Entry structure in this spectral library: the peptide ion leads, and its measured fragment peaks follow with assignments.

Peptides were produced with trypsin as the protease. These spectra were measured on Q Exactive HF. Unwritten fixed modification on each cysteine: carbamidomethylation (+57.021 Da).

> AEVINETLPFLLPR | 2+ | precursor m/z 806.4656
120.081:35.9 "imm(F)"
129.102:22.6
130.050:5.1
130.065:11.2
130.086:10.0
136.076:44.1
141.066:4.1
143.118:23.9
147.113:16.0
155.082:7.3
157.134:6.1
159.092:11.5
159.113:4.1
169.097:6.9
169.134:5.3
170.060:4.8
171.113:23.8
173.093:23.8 "a2"
175.119:19.3 "y1"
183.150:5.4 "internal LP-CO"
185.129:5.3
185.165:15.2 "internal VI-CO"
187.108:6.2
187.145:4.3 "internal TL-CO"
190.054:59.9
193.098:15.5
197.129:5.1 "internal TL-H2O"
200.140:4.5 "internal IN-CO"
201.087:96.3 "b2"
201.124:11.1 "internal EV-CO"
207.113:4.6
211.145:5.1 "internal LP"
213.160:9.5 "internal VI"
215.103:6.3
215.139:8.5 "internal TL"
217.082:6.6
217.359:4.8
221.094:5.6
226.084:4.5 "internal NE-H2O"
226.119:4.4
227.103:4.1
228.135:7.6 "internal IN"
229.119:8.8 "internal EV"
230.114:4.6
242.150:5.4
244.093:11.0 "internal NE"
245.077:27.9
245.131:4.8 "internal PF"
255.145:4.6 "y2-NH3"
258.145:6.9
260.197:5.0
263.138:4.5
272.173:35.1 "y2"
279.134:4.2
297.672:7.3
300.156:72.2 "b3"
305.081:17.0
312.154:6.0
324.158:4.1
327.131:7.8
327.204:5.5 "internal VIN"
357.178:5.3 "internal INE"
358.163:9.6
358.214:4.0 "internal LPF"
370.125:4.5
385.253:15.5 "y3"
413.241:10.0 "b4"
434.124:20.7
452.215:5.0
456.245:4.3 "internal EVIN"
497.284:6.4
510.259:4.2 "b5-NH3"
533.321:25.8
565.295:8.0
594.336:18.6
599.323:6.5
651.356:6.5
656.324:6.5 "b6"
664.354:4.4
672.263:4.8
693.356:5.9
695.381:9.9
742.463:100.0 "y6"
788.423:5.0
794.453:5.1
852.451:4.6 "b8-H2O"
855.551:21.9 "y7"
885.957:5.3
919.527:5.7
956.597:42.9 "y8"
968.575:7.1
1008.528:4.5
1017.810:4.9
1065.631:59.2
1085.637:23.5 "y9"
1182.662:8.9 "y10-NH3"
1199.680:68.3 "y10"
1201.637:5.5
1295.734:5.2 "y11-NH3"
1312.759:23.1 "y11"
Match confidence: very high, 99%

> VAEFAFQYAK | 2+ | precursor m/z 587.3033
84.045:25.5 "imm(E-H2O)"
84.081:20.1 "imm(K-NH3)"
86.097:89.5
87.056:4.5
88.040:2.5
97.188:4.9
101.072:21.8 "imm(Q)"
102.056:34.6 "imm(E)"
104.054:3.5
110.072:16.2
120.081:49.4 "imm(F)"
129.067:4.5
129.103:24.2 "y1-H2O"
130.087:12.3 "y1-NH3"
136.076:19.0 "imm(Y)"
143.118:99.0 "a2"
147.077:2.6
147.113:27.3 "y1"
155.082:6.7
157.134:5.0
159.077:4.5
165.103:4.3
169.098:2.8
171.113:100.0 "b2"
173.092:11.9 "internal AE-CO"
173.129:6.5
175.119:12.0
183.077:2.7 "internal AE-H2O"
183.150:4.4
185.165:2.7
187.109:2.6
187.144:2.9
191.118:7.6 "internal FA-CO"
197.129:4.0
199.181:2.7
200.103:2.6
200.140:3.8 "y2-H2O"
201.087:20.8 "internal AE"
201.124:4.4 "y2-NH3"
211.145:4.1
215.140:3.9
218.150:16.5 "y2"
219.113:10.6 "internal FA"
228.135:2.4
229.155:8.0
231.114:8.8
235.108:3.8 "internal YA"
239.115:9.0
240.098:3.0
241.083:2.5
242.151:2.9
248.162:2.6
249.124:10.4 "internal EF-CO"
258.109:3.9
259.109:4.5 "internal EF-H2O"
272.160:4.9 "a3"
276.135:17.2 "internal FQ"
277.117:5.7 "internal EF"
292.130:3.4 "internal QY"
300.156:20.6 "b3"
311.137:2.8
312.120:2.7
329.147:3.7
330.147:4.4 "internal AEF-H2O"
340.188:3.8
347.172:12.1 "internal AFQ"
348.154:14.1 "internal AEF"
359.193:3.2
363.167:3.4 "internal QYA"
366.180:2.8 "internal FAF"
376.221:5.8
381.214:29.6 "y3"
383.209:3.0
419.189:5.7
439.196:7.3 "internal FQY"
449.221:3.4
477.217:3.8
491.265:5.9 "y4-H2O"
492.249:11.7 "y4-NH3"
494.238:3.9 "internal FAFQ"
509.273:15.8 "y4"
512.295:3.3
566.262:2.4
568.238:2.9
643.339:5.6
656.342:23.2 "y5"
693.304:3.4
721.298:7.9
727.379:28.6 "y6"
758.364:14.5
768.343:2.4
816.925:3.1
820.363:4.3
871.448:6.7
874.448:25.3 "y7"
942.484:5.1
985.477:4.4 "y8-H2O"
986.475:4.5 "y8-H2O M+1"
1003.490:15.1 "y8"
1074.529:14.1 "y9"
Match confidence: very high, 99%

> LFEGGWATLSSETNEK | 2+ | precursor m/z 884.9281
129.102:7.7 "y1-H2O"
130.086:5.4 "y1-NH3"
136.076:3.5
147.113:7.6 "y1"
159.079:2.2
159.092:19.7 "imm(W)"
187.072:2.6 "internal EG"
187.087:3.1
198.088:3.3 "internal TN-H2O"
216.098:3.5 "internal TN"
227.154:2.1
228.135:3.1
233.165:100.0 "a2"
244.092:4.6 "internal NE"
244.112:2.7
249.124:7.2 "internal FE-CO"
258.145:4.9 "y2-H2O"
261.133:2.1
261.160:50.2 "b2"
268.166:2.2
276.157:5.3 "y2"
277.118:14.0 "internal FE"
301.130:9.8 "internal GGW"
311.172:2.9
329.183:3.3
334.140:8.9 "internal FEG"
339.167:2.1
345.141:3.1 "internal ETN"
345.179:2.7
357.180:4.2
372.168:4.1 "internal GGWA"
373.172:4.3 "y3-NH3"
374.223:2.2
384.167:10.8
390.200:23.9 "b3"
391.162:4.2 "internal FEGG"
402.172:5.7
402.219:3.3
412.162:13.0
414.215:2.8
430.172:5.3 "internal EGGW"
455.205:2.8
456.200:3.8
459.223:2.8
473.220:3.7
474.225:6.1 "y4-NH3"
476.253:4.5 "a5"
483.198:6.5
491.247:28.9 "y4"
501.209:6.4
504.244:4.0 "b5"
525.252:2.2
530.262:3.1
531.258:8.7 "y10-H2O(2+)"
532.220:2.2
543.261:2.1
549.247:6.1
566.232:3.2
568.289:4.1
577.243:4.5
584.253:5.2
586.302:2.1
602.277:4.1 "y5-H2O"
603.272:2.6
614.299:2.5
620.289:12.2 "y5"
645.306:4.8
648.268:5.4
662.330:11.6 "a6"
672.307:4.1 "b6-H2O"
689.314:3.2 "y6-H2O"
690.319:7.9 "b6"
697.332:2.5
707.322:26.7 "y6"
715.338:3.1
733.358:3.9
743.351:2.8 "b7-H2O"
761.359:6.6 "b7"
776.348:4.2 "y7-H2O"
777.336:4.3 "y7-NH3"
794.354:57.4 "y7"
844.393:4.3 "b8-H2O"
862.397:4.7
889.426:3.2 "y8-H2O"
907.438:37.2 "y8"
933.423:2.2
990.480:4.8 "y9-H2O"
991.469:5.6 "y9-NH3"
1008.272:2.2
1008.485:63.1 "y9"
1061.508:8.7 "y10-H2O"
1079.523:67.9 "y10"
1247.596:3.3 "y11-H2O"
1265.603:17.7 "y11"
1322.628:17.1 "y12"
1323.614:7.8
1361.637:4.5 "b13-H2O"
1379.646:35.2 "b13"
1490.671:6.6 "y14-H2O"
1508.685:22.2 "y14"
Match confidence: very high, 99%

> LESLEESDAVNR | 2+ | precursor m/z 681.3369
97.187:4.0
97.194:3.8
101.072:6.1
102.056:20.6 "imm(E)"
102.153:2.4
102.159:3.6
104.054:3.4
110.072:9.8
112.087:4.9 "imm(R-NH3)"
120.081:8.3
124.386:2.6
124.395:4.2
126.055:4.1
127.087:3.4
129.103:15.1
130.086:6.9
136.076:9.7
143.118:5.6 "internal AV-CO"
147.113:9.7
155.118:6.3
158.093:3.7 "y1-NH3"
159.092:2.7
159.113:5.6
169.134:2.5
171.076:2.6
171.113:2.6 "internal AV"
173.129:45.3 "internal SL-CO"
175.106:2.6
175.120:28.0 "y1"
180.102:4.3
183.113:5.4 "internal SL-H2O"
185.093:4.2
187.108:2.5
197.129:6.2
199.072:6.7 "internal ES-H2O"
201.124:25.6 "internal SL"
203.121:2.6
215.139:100.0 "a2"
217.082:7.1 "internal ES"
217.137:12.5
219.117:17.9
225.123:2.6 "b2-H2O"
231.097:2.4 "internal EE-CO"
231.117:3.0
241.082:2.9 "internal EE-H2O"
243.134:85.0 "b2"
244.094:3.8
245.133:4.1
246.182:4.4
247.111:21.8
254.150:3.3
259.092:7.9 "internal EE"
266.150:4.8
272.136:7.0 "y2-NH3"
282.181:8.3
284.161:2.8
289.163:14.3 "y2"
291.102:5.0
294.145:6.4
312.156:42.6 "b3-H2O"
319.097:2.5
330.166:51.6 "b3"
346.180:20.3
371.201:3.0 "y3-NH3"
388.230:9.8 "y3"
397.244:7.6
414.194:2.5
415.256:4.5
425.243:4.7 "b4-H2O"
441.199:4.7
459.210:4.7 "internal ESLE"
459.268:45.1 "y4"
462.726:2.9
508.730:7.2
574.296:16.6 "y5"
604.343:2.9
661.328:49.5 "y6"
687.329:3.0
688.331:3.6
771.273:4.3
772.376:6.0
773.354:5.5
790.371:64.8 "y7"
823.352:2.7
870.342:3.2
901.391:11.5
918.392:2.7
919.228:2.5
919.412:82.4 "y8"
1015.454:11.0
1016.449:25.1
1032.497:24.3 "y9"
1034.486:2.6
1045.561:4.9
1054.461:2.5
1101.520:6.6 "y10-H2O"
1119.531:81.7 "y10"
1230.556:2.9 "y11-H2O"
1231.553:3.1 "y11-NH3"
1248.575:9.4 "y11"
Match confidence: very high, 99%